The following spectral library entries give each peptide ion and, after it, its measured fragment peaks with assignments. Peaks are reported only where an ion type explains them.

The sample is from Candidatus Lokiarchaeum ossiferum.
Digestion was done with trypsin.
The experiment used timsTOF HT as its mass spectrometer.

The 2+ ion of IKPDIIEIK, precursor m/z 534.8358
242.1840,1 (b2);389.2438,1 (y3);414.2459,5 (y7++);478.2926,10 (y8++);502.3215,2 (y4);568.2958,12 (internal PDIIE);615.4105,6 (y5);681.3835,4 (internal PDIIEI);730.4424,3 (y6);809.4755,7 (b7)
827.4863,100 (y7);955.5824,3 (y8)
Certainty: 99%

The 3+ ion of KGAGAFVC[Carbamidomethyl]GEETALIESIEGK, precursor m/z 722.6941
347.1008,10 (internal C[Carbamidomethyl]GE);532.2887,7 (b6);533.2922,51 (y5);553.7562,10 (b11++);595.2721,36 (b12-H2O++);595.3134,8 (y11++);604.2786,25 (b12++);604.7766,31 (b12++ iso1);630.7909,39 (b13-H2O++);631.3514,17 (b7)
639.7922,52 (b13++);650.8280,7 (y12-H2O++);662.3367,93 (y6);687.3347,8 (b14-H2O++);696.3362,46 (b14++);716.6943,49 (precursor-H2O+++);752.8726,7 (b15++);753.3755,12 (b15++ iso1);775.4202,100 (y7);791.3889,20 (b8)
888.5040,96 (y8);959.5433,41 (y9);977.4539,36 (b10);1060.5823,14 (y10);1106.5052,16 (b11);1207.5348,7 (b12);1278.5808,15 (b13)
Certainty: 99%

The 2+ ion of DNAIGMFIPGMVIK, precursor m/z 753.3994
230.0766,16 (b2);283.1029,7 (b3-H2O);286.1234,7 (internal PGM);301.1195,10 (b3);414.1957,7 (b4);498.2706,8 (internal PGMVI);585.2328,27 (b6-NH3);644.3774,83 (y6);732.2949,10 (b7-NH3);744.8969,6 (precursor-NH3++)
749.3391,15 (b7);757.4712,26 (y7);904.5248,37 (y8);1035.5726,13 (y9);1092.5951,100 (y10);1205.6741,26 (y11)
Certainty: 99%

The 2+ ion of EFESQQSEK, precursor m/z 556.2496
345.1703,5 (y3-H2O);363.1851,27 (y3);388.1495,8 (b3-H2O);406.1635,5 (b3);474.2227,28 (y4-NH3);491.2513,13 (y4);491.7270,6 (y8++);602.2835,10 (y5-NH3);619.3155,5 (y5);621.2471,9 (b5)
688.3139,5 (y6-H2O);689.3132,8 (y6-NH3);706.3387,100 (y6);817.3726,27 (y7-H2O);835.3770,69 (y7)
Certainty: 99%